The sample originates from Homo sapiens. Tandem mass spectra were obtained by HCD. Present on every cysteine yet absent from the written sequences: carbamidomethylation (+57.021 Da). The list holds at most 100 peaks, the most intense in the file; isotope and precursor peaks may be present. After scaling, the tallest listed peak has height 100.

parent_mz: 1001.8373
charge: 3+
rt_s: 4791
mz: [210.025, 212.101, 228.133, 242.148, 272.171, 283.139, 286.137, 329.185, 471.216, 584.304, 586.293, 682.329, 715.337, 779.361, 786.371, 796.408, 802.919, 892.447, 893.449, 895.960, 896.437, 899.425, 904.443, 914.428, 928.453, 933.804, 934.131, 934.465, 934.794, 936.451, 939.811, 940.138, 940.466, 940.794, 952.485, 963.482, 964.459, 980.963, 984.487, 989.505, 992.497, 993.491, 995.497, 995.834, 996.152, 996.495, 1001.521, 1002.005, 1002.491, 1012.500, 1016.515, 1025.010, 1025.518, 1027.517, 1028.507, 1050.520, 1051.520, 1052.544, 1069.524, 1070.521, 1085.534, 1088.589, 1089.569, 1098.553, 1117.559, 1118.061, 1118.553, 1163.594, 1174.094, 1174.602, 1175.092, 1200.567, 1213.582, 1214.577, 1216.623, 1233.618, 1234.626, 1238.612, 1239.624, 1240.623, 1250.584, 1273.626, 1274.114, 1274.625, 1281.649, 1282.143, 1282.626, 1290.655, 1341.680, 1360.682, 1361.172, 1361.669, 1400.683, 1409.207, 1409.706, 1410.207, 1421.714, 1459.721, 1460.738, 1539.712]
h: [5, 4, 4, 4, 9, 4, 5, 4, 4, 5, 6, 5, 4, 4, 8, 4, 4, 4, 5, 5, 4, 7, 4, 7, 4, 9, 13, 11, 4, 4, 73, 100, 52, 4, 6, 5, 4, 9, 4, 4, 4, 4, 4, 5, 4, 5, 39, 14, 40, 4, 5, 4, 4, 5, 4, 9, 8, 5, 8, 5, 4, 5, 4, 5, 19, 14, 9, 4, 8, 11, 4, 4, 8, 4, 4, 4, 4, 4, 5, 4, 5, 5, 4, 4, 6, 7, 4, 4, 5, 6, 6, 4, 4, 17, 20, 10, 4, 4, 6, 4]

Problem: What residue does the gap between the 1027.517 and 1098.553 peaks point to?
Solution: A residue mass of 71.037, that of alanine (A), matches the observed gap of 71.036.

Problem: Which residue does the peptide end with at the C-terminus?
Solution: Arginine [R].

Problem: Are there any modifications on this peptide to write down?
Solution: No, there is none to report.

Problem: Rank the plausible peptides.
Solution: SVPGTSQLGQQLSEHLKDALQAEGQEPR
Certainty: 99%
Could also be: -

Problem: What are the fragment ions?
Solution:
* 272.171 = y2
* 471.216 = PGTSQ internal
* 584.304 = PGTSQL internal
* 586.293 = y5
* 715.337 = y6
* 786.371 = y7
* 796.408 = y14^2
* 895.960 = b17^2
* 904.443 = y16^2
* 914.428 = y8
* 939.811 = y26^3
* 940.138 = y26^3 isotope
* 940.466 = y26^3 2nd isotope
* 940.794 = y26^3 3rd isotope
* 952.485 = y17-17^2
* 996.152 = prec-17^3
* 1016.515 = y18-17^2
* 1025.010 = y18^2
* 1025.518 = y18^2 isotope
* 1027.517 = y9
* 1098.553 = y10
* 1117.559 = y20^2
* 1118.061 = y20^2 isotope
* 1118.553 = y20^2 2nd isotope
* 1174.094 = y21^2
* 1174.602 = y21^2 isotope
* 1213.582 = y11
* 1214.577 = y11 isotope
* 1281.649 = y23^2
* 1282.143 = y23^2 isotope
* 1341.680 = y12
* 1360.682 = y25^2
* 1361.172 = y25^2 isotope
* 1361.669 = y25^2 2nd isotope
* 1400.683 = y26-17^2
* 1409.207 = y26^2
* 1409.706 = y26^2 isotope
* 1410.207 = y26^2 2nd isotope